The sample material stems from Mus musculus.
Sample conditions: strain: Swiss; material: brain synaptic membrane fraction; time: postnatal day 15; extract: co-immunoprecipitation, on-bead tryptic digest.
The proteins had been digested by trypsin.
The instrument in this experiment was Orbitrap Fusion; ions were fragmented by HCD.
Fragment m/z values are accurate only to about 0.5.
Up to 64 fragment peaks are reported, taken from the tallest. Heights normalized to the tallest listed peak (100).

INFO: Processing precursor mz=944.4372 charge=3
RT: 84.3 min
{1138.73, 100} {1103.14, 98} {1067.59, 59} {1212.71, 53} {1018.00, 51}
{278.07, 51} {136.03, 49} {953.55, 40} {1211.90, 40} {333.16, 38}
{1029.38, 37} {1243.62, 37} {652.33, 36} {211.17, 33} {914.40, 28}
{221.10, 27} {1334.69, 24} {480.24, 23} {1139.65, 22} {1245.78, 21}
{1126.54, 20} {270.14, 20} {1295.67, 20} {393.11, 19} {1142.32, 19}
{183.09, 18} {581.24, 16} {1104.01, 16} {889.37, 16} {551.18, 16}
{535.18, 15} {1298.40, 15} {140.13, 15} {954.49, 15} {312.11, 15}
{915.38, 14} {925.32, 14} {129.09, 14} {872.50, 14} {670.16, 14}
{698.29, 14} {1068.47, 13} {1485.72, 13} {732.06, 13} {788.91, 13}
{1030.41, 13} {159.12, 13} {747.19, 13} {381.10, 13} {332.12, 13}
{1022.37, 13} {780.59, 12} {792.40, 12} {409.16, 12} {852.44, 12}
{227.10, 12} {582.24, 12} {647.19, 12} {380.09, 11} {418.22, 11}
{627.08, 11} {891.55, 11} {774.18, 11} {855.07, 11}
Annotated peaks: [(418.22, "y4"), (581.24, "y5 +Y"), (652.33, "y6 +A"), (914.40, "y8 +FD"), (1029.38, "y9 +D"), (1243.62, "y11 +TI"), (1485.72, "y13 +NK"), (889.37, "y15(2+) +YE"), (925.32, "y16(2+) +A"), (953.55, "y17(2+) +G"), (1018.00, "y18(2+) +E"), (1067.59, "y19(2+) +V"), (1103.14, "y20(2+) +A"), (1138.73, "y21(2+) +A"), (1211.90, "y22(2+) +F"), (1334.69, "y25(2+) +GGM"), (221.10, "b2 +YG"), (278.07, "b3 +G"), (409.16, "b4 +M"), (627.08, "b6 +FA"), (698.29, "b7 +A"), (381.10, "a4"), (136.03, "Y immonium"), (915.38, "y8 13C"), (1030.41, "y9 13C")]
Ranking:
  YGGMFAAVEGAYENKTIDFDAYSVGR [0.99]
Chemical formula: C127H183N31O41S
Theoretical neutral mass: 2830.2908 Da
Error: -0.4 ppm
Matched intensity: 56%
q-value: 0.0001
Order not shown by the fragments: Y12-E13, N14-K15, T16-I17, F19-D20, S23-R26